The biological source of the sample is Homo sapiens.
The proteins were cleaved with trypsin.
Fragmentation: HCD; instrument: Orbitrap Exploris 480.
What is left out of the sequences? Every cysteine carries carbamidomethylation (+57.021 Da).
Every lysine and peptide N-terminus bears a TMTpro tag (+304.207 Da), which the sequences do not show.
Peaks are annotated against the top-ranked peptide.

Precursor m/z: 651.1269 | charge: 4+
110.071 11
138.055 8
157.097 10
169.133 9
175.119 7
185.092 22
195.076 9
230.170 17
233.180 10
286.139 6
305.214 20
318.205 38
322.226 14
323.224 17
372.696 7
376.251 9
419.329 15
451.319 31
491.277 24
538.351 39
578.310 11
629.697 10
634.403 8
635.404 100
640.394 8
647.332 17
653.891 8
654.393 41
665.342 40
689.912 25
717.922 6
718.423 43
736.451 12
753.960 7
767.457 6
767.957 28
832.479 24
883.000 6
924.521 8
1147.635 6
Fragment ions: none
What it could be: unknown